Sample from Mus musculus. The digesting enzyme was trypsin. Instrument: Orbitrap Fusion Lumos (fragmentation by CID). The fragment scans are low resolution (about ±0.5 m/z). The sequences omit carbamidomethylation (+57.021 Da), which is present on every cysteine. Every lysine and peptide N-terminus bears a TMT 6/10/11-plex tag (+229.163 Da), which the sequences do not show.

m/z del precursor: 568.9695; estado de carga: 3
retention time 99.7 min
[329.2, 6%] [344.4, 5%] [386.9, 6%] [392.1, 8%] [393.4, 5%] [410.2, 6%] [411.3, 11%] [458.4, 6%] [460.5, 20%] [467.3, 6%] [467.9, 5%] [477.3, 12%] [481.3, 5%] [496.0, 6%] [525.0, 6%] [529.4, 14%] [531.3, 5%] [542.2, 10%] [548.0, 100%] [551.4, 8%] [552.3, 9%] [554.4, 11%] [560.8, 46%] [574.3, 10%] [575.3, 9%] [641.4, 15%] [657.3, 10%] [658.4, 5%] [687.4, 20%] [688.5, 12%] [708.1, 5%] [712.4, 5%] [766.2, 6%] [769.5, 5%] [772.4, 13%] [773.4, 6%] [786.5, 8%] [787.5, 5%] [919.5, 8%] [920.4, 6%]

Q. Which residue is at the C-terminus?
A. Arginine [R].

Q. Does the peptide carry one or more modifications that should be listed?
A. Yes, modified as follows: oxidation on M6.

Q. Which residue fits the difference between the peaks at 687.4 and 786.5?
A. Gap: 99.1 | Match: valine (V) | Residue mass: 99.1

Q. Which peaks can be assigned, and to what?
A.
  411.3 y3+ +HVR
  574.3 y4+ +Y
  687.4 y5+ +L
  786.5 y6+ +V
  467.3 y7++ +M(ox)
  525.0 y8++ +D
  458.4 b2+ +DI
  529.4 b3+ +A
  657.3 b4+ +Q
  772.4 b5+ +D
  919.5 b6+ +M(ox)
  460.5 b6++
  769.5 y6-NH3+
  658.4 b4+ M+1
  688.5 y5+ M+1
  773.4 b5+ M+1
  787.5 y6+ M+1

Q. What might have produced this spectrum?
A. DIAQDM(ox)VLYHVR (confidence 99%)

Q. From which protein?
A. Rod cGMP-specific 3',5'-cyclic phosphodiesterase subunit beta (Pde6b, P23440), residues 446 to 457.